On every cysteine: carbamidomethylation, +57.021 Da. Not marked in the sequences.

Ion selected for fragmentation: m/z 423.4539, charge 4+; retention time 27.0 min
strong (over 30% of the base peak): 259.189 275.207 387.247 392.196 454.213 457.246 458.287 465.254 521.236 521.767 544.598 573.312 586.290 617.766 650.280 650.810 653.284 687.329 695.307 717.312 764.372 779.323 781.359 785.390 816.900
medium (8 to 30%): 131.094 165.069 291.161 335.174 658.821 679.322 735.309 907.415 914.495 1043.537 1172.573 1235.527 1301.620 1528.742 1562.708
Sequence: M[Oxidation]LGGEEEKDPDAQKK - 99%
PTMs: oxidation on M1
Formula: C69H115N19O28S
Monoisotopic mass: 1689.7880 Da
Mass error: -0.9 ppm
Backbone bonds with an ion: 12 of 14
Order taken from the database: L2-G3, D9-P10
Assignments: z1 = 131.09 | c1 = 165.07 | z2 = 259.19 | y2 = 275.21 | c3 = 335.17 | z3 = 387.25 | c4 = 392.20 | c8++ = 454.21 | z8++ = 457.25 | z4 = 458.29 | c5 = 521.24 | z9++ = 521.77 | z5 = 573.31 | z10++ = 586.29 | c11++ = 617.77 | c6 = 650.28 | z11++ = 650.81 | c12++ = 653.28 | z12++ = 679.32 | c13++ = 717.31 | z14++ = 764.37 | c7 = 779.32 | c14++ = 781.36 | z7 = 785.39 | c8 = 907.42 | z8+H = 914.50 | z9+H = 1043.54 | z10+H = 1172.57 | z11+H = 1301.62 | z14+H = 1528.74

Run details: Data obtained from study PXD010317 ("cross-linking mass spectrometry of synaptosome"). The sample originates from Mus musculus. Sample details: run type: fraction series; strain: C57BL/6; material: hippocampus; extract: synaptosome fraction; treatment: DSSO cross-linking; fraction: SCX fraction 17. Proteins were digested with trypsin. Instrument and fragmentation method: LTQ Orbitrap Elite, ETD.